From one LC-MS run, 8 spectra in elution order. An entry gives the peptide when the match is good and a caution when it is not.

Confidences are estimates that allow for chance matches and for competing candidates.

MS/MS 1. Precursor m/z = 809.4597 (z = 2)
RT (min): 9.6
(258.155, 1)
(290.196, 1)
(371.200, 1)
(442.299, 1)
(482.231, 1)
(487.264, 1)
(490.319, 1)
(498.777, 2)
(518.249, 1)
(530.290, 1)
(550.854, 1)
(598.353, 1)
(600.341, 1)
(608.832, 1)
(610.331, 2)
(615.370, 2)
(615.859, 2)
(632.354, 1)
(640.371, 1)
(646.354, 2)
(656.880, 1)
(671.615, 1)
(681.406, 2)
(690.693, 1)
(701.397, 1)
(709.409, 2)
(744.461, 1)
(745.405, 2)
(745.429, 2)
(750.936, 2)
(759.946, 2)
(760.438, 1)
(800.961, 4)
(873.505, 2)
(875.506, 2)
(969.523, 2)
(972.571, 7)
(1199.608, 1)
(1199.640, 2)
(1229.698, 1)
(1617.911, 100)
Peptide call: TTSVEKVEIAASIAAK
Chance of being right: 0.90
Precursor neutral mass: 1616.905 Da
Residues the ladder does not order: T1-V4, I9-S12, I13-K16
Peak annotations:
(258.155, 1) = ?
(290.196, 1) = ?
(371.200, 1) = b(4)-H2O
(442.299, 1) = ?
(482.231, 1) = ?
(487.264, 1) = ?
(490.319, 1) = ?
(498.777, 2) = ?
(518.249, 1) = b(5)
(530.290, 1) = ?
(550.854, 1) = ?
(598.353, 1) = ?
(600.341, 1) = ?
(608.832, 1) = b(12)^2+
(610.331, 2) = ?
(615.370, 2) = y(12)^2+
(615.859, 2) = ?
(632.354, 1) = ?
(640.371, 1) = ?
(646.354, 2) = ?
(656.880, 1) = ?
(671.615, 1) = ?
(681.406, 2) = ?
(690.693, 1) = ?
(701.397, 1) = ?
(709.409, 2) = ?
(744.461, 1) = y(8)
(745.405, 2) = b(7)
(745.429, 2) = ?
(750.936, 2) = ?
(759.946, 2) = ?
(760.438, 1) = ?
(800.961, 4) = ?
(873.505, 2) = y(9)
(875.506, 2) = ?
(969.523, 2) = b(9)-H2O
(972.571, 7) = y(10)
(1199.608, 1) = b(12)-NH3
(1199.640, 2) = ?
(1229.698, 1) = y(12)
(1617.911, 100) = precursor

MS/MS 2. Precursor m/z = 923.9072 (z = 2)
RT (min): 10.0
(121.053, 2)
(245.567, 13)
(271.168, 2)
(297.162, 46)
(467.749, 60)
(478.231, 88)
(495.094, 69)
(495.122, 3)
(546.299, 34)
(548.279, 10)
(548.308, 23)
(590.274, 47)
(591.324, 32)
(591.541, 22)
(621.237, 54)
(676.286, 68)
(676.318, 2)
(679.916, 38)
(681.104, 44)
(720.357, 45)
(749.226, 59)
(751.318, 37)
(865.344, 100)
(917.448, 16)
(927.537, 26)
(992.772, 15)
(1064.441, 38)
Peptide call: TAAAYIEFDNAEDM[Oxidation]NR
Chance of being right: 0.90
Precursor neutral mass: 1845.800 Da
Residues the ladder does not order: T1-Y5, F8-D9, A11-R16
Peak annotations:
(121.053, 2) = ?
(245.567, 13) = ?
(271.168, 2) = ?
(297.162, 46) = ?
(467.749, 60) = ?
(478.231, 88) = b(5)
(495.094, 69) = ?
(495.122, 3) = ?
(546.299, 34) = ?
(548.279, 10) = ?
(548.308, 23) = ?
(590.274, 47) = ?
(591.324, 32) = b(6)
(591.541, 22) = ?
(621.237, 54) = ?
(676.286, 68) = y(11)-H2O^2+
(676.318, 2) = ?
(679.916, 38) = ?
(681.104, 44) = ?
(720.357, 45) = b(7)
(749.226, 59) = ?
(751.318, 37) = y(6)
(865.344, 100) = y(7)
(917.448, 16) = ?
(927.537, 26) = ?
(992.772, 15) = ?
(1064.441, 38) = ?

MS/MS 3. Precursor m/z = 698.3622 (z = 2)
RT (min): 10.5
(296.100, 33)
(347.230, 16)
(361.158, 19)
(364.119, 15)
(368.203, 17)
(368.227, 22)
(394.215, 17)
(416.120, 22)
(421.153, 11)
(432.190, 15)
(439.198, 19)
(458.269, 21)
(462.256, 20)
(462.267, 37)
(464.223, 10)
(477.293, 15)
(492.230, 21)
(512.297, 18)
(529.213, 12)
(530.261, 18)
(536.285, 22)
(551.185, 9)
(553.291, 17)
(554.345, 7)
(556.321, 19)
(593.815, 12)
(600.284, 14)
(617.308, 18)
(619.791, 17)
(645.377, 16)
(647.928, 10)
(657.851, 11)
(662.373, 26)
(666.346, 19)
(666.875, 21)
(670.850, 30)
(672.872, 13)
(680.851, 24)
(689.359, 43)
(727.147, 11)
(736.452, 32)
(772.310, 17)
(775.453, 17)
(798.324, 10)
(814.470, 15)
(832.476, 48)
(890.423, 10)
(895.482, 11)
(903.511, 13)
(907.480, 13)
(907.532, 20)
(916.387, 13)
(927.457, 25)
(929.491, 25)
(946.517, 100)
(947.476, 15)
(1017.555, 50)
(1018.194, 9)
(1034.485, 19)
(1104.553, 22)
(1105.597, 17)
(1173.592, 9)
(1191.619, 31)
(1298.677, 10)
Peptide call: GFSSANGITVSLDK
Chance of being right: 0.99
Precursor neutral mass: 1394.710 Da
Residues the ladder does not order: G1-F2, T9-V10, S11-K14
Peak annotations:
(296.100, 33) = ?
(347.230, 16) = ?
(361.158, 19) = ?
(364.119, 15) = ?
(368.203, 17) = ?
(368.227, 22) = ?
(394.215, 17) = ?
(416.120, 22) = ?
(421.153, 11) = ?
(432.190, 15) = b(5)-H2O
(439.198, 19) = ?
(458.269, 21) = ?
(462.256, 20) = y(4)
(462.267, 37) = ?
(464.223, 10) = ?
(477.293, 15) = ?
(492.230, 21) = ?
(512.297, 18) = ?
(529.213, 12) = ?
(530.261, 18) = ?
(536.285, 22) = ?
(551.185, 9) = ?
(553.291, 17) = ?
(554.345, 7) = ?
(556.321, 19) = ?
(593.815, 12) = ?
(600.284, 14) = ?
(617.308, 18) = ?
(619.791, 17) = ?
(645.377, 16) = ?
(647.928, 10) = ?
(657.851, 11) = ?
(662.373, 26) = y(6)
(666.346, 19) = ?
(666.875, 21) = ?
(670.850, 30) = ?
(672.872, 13) = ?
(680.851, 24) = ?
(689.359, 43) = precursor-H2O^2+
(727.147, 11) = ?
(736.452, 32) = ?
(772.310, 17) = ?
(775.453, 17) = y(7)
(798.324, 10) = ?
(814.470, 15) = y(8)-H2O
(832.476, 48) = y(8)
(890.423, 10) = ?
(895.482, 11) = ?
(903.511, 13) = ?
(907.480, 13) = ?
(907.532, 20) = ?
(916.387, 13) = ?
(927.457, 25) = ?
(929.491, 25) = y(9)-NH3
(946.517, 100) = y(9)
(947.476, 15) = ?
(1017.555, 50) = y(10)
(1018.194, 9) = ?
(1034.485, 19) = ?
(1104.553, 22) = ?
(1105.597, 17) = ?
(1173.592, 9) = ?
(1191.619, 31) = y(12)
(1298.677, 10) = ?

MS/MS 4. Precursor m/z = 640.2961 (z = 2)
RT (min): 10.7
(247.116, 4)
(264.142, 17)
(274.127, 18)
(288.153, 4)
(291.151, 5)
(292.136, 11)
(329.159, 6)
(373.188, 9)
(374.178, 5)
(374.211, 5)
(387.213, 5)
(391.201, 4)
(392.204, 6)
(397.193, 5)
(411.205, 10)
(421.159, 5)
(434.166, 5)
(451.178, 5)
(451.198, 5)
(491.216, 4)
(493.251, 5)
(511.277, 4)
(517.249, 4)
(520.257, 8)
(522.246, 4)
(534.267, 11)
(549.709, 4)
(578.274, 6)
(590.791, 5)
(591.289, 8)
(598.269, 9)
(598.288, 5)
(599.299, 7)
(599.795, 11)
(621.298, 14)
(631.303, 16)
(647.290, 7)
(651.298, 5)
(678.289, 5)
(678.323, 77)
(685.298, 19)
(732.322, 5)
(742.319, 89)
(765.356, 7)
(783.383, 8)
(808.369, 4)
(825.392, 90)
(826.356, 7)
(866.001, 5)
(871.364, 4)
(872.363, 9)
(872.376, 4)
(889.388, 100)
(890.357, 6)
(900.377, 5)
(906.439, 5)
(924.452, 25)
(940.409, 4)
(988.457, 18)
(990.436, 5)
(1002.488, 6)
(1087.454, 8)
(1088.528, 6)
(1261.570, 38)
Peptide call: QYVFGSFM[Oxidation]ER
Chance of being right: 0.99
Precursor neutral mass: 1278.578 Da
Residues the ladder does not order: Q1-Y2, M8-R10
Peak annotations:
(247.116, 4) = ?
(264.142, 17) = ?
(274.127, 18) = ?
(288.153, 4) = ?
(291.151, 5) = ?
(292.136, 11) = ?
(329.159, 6) = ?
(373.188, 9) = b(3)-H2O
(374.178, 5) = ?
(374.211, 5) = ?
(387.213, 5) = ?
(391.201, 4) = b(3)
(392.204, 6) = ?
(397.193, 5) = ?
(411.205, 10) = ?
(421.159, 5) = ?
(434.166, 5) = y(3)-NH3
(451.178, 5) = ?
(451.198, 5) = y(3)
(491.216, 4) = ?
(493.251, 5) = ?
(511.277, 4) = ?
(517.249, 4) = ?
(520.257, 8) = b(4)-H2O
(522.246, 4) = ?
(534.267, 11) = y(4)-CH4SO
(549.709, 4) = ?
(578.274, 6) = ?
(590.791, 5) = ?
(591.289, 8) = ?
(598.269, 9) = y(4)
(598.288, 5) = ?
(599.299, 7) = ?
(599.795, 11) = ?
(621.298, 14) = y(5)-CH4SO
(631.303, 16) = ?
(647.290, 7) = ?
(651.298, 5) = ?
(678.289, 5) = ?
(678.323, 77) = y(6)-CH4SO
(685.298, 19) = y(5)
(732.322, 5) = ?
(742.319, 89) = y(6)
(765.356, 7) = ?
(783.383, 8) = ?
(808.369, 4) = ?
(825.392, 90) = y(7)-CH4SO
(826.356, 7) = ?
(866.001, 5) = ?
(871.364, 4) = ?
(872.363, 9) = y(7)-NH3
(872.376, 4) = ?
(889.388, 100) = y(7)
(890.357, 6) = ?
(900.377, 5) = ?
(906.439, 5) = ?
(924.452, 25) = y(8)-CH4SO
(940.409, 4) = ?
(988.457, 18) = y(8)
(990.436, 5) = ?
(1002.488, 6) = ?
(1087.454, 8) = b(9)-H2O
(1088.528, 6) = ?
(1261.570, 38) = ?

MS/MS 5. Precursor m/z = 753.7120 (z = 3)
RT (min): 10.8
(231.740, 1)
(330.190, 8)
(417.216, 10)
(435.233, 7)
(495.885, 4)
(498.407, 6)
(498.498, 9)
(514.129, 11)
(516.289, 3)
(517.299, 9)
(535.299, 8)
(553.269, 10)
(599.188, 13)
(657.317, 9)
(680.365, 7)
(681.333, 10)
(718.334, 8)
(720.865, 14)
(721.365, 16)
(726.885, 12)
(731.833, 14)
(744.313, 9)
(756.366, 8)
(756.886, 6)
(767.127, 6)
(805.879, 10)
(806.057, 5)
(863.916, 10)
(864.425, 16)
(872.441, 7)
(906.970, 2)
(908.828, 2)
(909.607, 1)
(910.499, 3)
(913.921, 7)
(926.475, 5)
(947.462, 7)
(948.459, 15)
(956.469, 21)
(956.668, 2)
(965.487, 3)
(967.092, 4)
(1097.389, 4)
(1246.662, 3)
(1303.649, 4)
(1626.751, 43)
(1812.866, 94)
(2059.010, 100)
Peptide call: TVFVSVDAHAHQLSFTTNER
Chance of being right: 0.90
Precursor neutral mass: 2258.114 Da
Residues the ladder does not order: T1-V2, F3-V4, S5-V6, A10-R20
Peak annotations:
(231.740, 1) = ?
(330.190, 8) = ?
(417.216, 10) = ?
(435.233, 7) = ?
(495.885, 4) = ?
(498.407, 6) = ?
(498.498, 9) = ?
(514.129, 11) = ?
(516.289, 3) = b(5)-H2O
(517.299, 9) = ?
(535.299, 8) = ?
(553.269, 10) = ?
(599.188, 13) = ?
(657.317, 9) = ?
(680.365, 7) = ?
(681.333, 10) = ?
(718.334, 8) = ?
(720.865, 14) = y(12)^2+
(721.365, 16) = y(12)^2+ isotope
(726.885, 12) = ?
(731.833, 14) = ?
(744.313, 9) = ?
(756.366, 8) = y(13)^2+
(756.886, 6) = ?
(767.127, 6) = ?
(805.879, 10) = ?
(806.057, 5) = ?
(863.916, 10) = ?
(864.425, 16) = ?
(872.441, 7) = ?
(906.970, 2) = ?
(908.828, 2) = ?
(909.607, 1) = ?
(910.499, 3) = ?
(913.921, 7) = ?
(926.475, 5) = ?
(947.462, 7) = y(17)-H2O^2+
(948.459, 15) = ?
(956.469, 21) = b(9)
(956.668, 2) = ?
(965.487, 3) = ?
(967.092, 4) = ?
(1097.389, 4) = ?
(1246.662, 3) = ?
(1303.649, 4) = y(11)
(1626.751, 43) = y(14)
(1812.866, 94) = y(16)
(2059.010, 100) = y(18)

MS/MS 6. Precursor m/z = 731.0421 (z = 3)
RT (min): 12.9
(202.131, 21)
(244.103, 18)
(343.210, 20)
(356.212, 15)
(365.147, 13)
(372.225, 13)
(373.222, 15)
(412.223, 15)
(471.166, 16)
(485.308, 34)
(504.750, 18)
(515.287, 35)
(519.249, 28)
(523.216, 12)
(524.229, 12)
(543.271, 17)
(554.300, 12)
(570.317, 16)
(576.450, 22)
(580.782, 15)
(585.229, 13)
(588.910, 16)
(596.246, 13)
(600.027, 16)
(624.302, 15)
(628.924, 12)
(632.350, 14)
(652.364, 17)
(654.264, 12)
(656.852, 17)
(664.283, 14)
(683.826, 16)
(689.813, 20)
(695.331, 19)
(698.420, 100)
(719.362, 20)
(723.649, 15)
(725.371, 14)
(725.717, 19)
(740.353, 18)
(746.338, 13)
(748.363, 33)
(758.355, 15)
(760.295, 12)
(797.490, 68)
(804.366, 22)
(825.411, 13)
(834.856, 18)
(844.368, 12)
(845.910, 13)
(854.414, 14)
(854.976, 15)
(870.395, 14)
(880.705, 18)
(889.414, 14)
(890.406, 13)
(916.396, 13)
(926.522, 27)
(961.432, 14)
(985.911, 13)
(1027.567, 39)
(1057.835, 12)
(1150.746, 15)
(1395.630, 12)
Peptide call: SKALDMENFQTEVNVLPGAK
Chance of being right: 0.90
Precursor neutral mass: 2190.104 Da
Residues the ladder does not order: S1-D5, M6-N8, F9-Q10, P17-K20
Peak annotations:
(202.131, 21) = ?
(244.103, 18) = ?
(343.210, 20) = ?
(356.212, 15) = ?
(365.147, 13) = ?
(372.225, 13) = y(4)
(373.222, 15) = ?
(412.223, 15) = ?
(471.166, 16) = ?
(485.308, 34) = y(5)
(504.750, 18) = ?
(515.287, 35) = b(5)
(519.249, 28) = ?
(523.216, 12) = ?
(524.229, 12) = ?
(543.271, 17) = ?
(554.300, 12) = ?
(570.317, 16) = ?
(576.450, 22) = ?
(580.782, 15) = ?
(585.229, 13) = ?
(588.910, 16) = ?
(596.246, 13) = ?
(600.027, 16) = ?
(624.302, 15) = b(11)-H2O^2+
(628.924, 12) = ?
(632.350, 14) = ?
(652.364, 17) = ?
(654.264, 12) = ?
(656.852, 17) = ?
(664.283, 14) = ?
(683.826, 16) = ?
(689.813, 20) = ?
(695.331, 19) = ?
(698.420, 100) = y(7)
(719.362, 20) = ?
(723.649, 15) = ?
(725.371, 14) = precursor-NH3^3+
(725.717, 19) = ?
(740.353, 18) = ?
(746.338, 13) = ?
(748.363, 33) = ?
(758.355, 15) = ?
(760.295, 12) = ?
(797.490, 68) = y(8)
(804.366, 22) = b(14)^2+
(825.411, 13) = ?
(834.856, 18) = ?
(844.368, 12) = ?
(845.910, 13) = ?
(854.414, 14) = ?
(854.976, 15) = ?
(870.395, 14) = ?
(880.705, 18) = ?
(889.414, 14) = b(8)
(890.406, 13) = ?
(916.396, 13) = ?
(926.522, 27) = y(9)
(961.432, 14) = ?
(985.911, 13) = ?
(1027.567, 39) = y(10)
(1057.835, 12) = ?
(1150.746, 15) = ?
(1395.630, 12) = ?

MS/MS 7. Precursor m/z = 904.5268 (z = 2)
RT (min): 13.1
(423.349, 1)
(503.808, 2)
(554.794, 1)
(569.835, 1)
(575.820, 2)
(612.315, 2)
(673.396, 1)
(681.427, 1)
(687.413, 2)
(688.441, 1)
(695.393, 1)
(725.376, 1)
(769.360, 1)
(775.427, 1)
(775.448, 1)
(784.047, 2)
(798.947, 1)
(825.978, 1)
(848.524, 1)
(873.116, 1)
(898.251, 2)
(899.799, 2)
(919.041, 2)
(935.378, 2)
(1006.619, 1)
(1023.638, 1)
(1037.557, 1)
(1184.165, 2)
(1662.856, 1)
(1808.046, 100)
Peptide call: VLLRPSPTAADQWILK
Chance of being right: 0.60
Precursor neutral mass: 1807.039 Da
Peak annotations:
(423.349, 1) = ?
(503.808, 2) = b(10)^2+
(554.794, 1) = ?
(569.835, 1) = ?
(575.820, 2) = ?
(612.315, 2) = ?
(673.396, 1) = ?
(681.427, 1) = ?
(687.413, 2) = y(5)
(688.441, 1) = ?
(695.393, 1) = ?
(725.376, 1) = ?
(769.360, 1) = ?
(775.427, 1) = ?
(775.448, 1) = ?
(784.047, 2) = ?
(798.947, 1) = ?
(825.978, 1) = ?
(848.524, 1) = ?
(873.116, 1) = ?
(898.251, 2) = ?
(899.799, 2) = ?
(919.041, 2) = ?
(935.378, 2) = ?
(1006.619, 1) = b(10)
(1023.638, 1) = ?
(1037.557, 1) = ?
(1184.165, 2) = ?
(1662.856, 1) = ?
(1808.046, 100) = precursor

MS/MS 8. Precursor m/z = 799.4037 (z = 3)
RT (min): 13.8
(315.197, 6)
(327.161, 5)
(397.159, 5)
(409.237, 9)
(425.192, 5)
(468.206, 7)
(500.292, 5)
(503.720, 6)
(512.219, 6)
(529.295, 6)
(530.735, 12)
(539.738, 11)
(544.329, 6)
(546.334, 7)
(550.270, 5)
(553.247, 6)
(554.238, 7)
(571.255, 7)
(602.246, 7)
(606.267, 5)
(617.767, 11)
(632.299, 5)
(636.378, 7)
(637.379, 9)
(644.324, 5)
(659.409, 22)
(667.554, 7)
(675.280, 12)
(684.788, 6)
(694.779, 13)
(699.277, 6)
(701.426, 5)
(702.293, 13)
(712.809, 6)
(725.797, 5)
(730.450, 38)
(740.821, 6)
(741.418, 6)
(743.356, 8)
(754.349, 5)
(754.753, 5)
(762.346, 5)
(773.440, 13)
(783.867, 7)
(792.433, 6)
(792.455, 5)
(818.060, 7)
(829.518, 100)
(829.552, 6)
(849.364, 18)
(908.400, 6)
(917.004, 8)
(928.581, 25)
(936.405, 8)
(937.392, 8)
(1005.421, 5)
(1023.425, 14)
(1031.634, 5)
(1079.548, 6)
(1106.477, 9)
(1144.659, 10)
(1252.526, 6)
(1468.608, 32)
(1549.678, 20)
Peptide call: [Gln->pyro-Glu]-QQNPHGGFSSTQDTVVALQALSK
Chance of being right: 0.90
Precursor neutral mass: 2395.189 Da
Residues the ladder does not order: Q1-G7, T11-Q12, D13-T14, Q19-K23
Peak annotations:
(315.197, 6) = ?
(327.161, 5) = ?
(397.159, 5) = ?
(409.237, 9) = ?
(425.192, 5) = b(8)^2+
(468.206, 7) = ?
(500.292, 5) = ?
(503.720, 6) = ?
(512.219, 6) = b(10)^2+
(529.295, 6) = y(5)-NH3
(530.735, 12) = ?
(539.738, 11) = ?
(544.329, 6) = ?
(546.334, 7) = y(5)
(550.270, 5) = ?
(553.247, 6) = ?
(554.238, 7) = b(11)-NH3^2+
(571.255, 7) = ?
(602.246, 7) = ?
(606.267, 5) = ?
(617.767, 11) = b(12)-H2O^2+
(632.299, 5) = ?
(636.378, 7) = ?
(637.379, 9) = ?
(644.324, 5) = ?
(659.409, 22) = y(6)
(667.554, 7) = ?
(675.280, 12) = b(13)-H2O^2+
(684.788, 6) = ?
(694.779, 13) = ?
(699.277, 6) = ?
(701.426, 5) = ?
(702.293, 13) = b(7)
(712.809, 6) = ?
(725.797, 5) = b(14)-H2O^2+
(730.450, 38) = y(7)
(740.821, 6) = ?
(741.418, 6) = ?
(743.356, 8) = ?
(754.349, 5) = ?
(754.753, 5) = ?
(762.346, 5) = ?
(773.440, 13) = ?
(783.867, 7) = ?
(792.433, 6) = ?
(792.455, 5) = ?
(818.060, 7) = ?
(829.518, 100) = y(8)
(829.552, 6) = ?
(849.364, 18) = b(8)
(908.400, 6) = a(9)
(917.004, 8) = ?
(928.581, 25) = y(9)
(936.405, 8) = b(9)
(937.392, 8) = ?
(1005.421, 5) = b(10)-H2O
(1023.425, 14) = b(10)
(1031.634, 5) = ?
(1079.548, 6) = ?
(1106.477, 9) = b(11)-H2O
(1144.659, 10) = y(11)
(1252.526, 6) = b(12)
(1468.608, 32) = b(14)
(1549.678, 20) = b(15)-H2O

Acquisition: Cleavage enzyme: trypsin.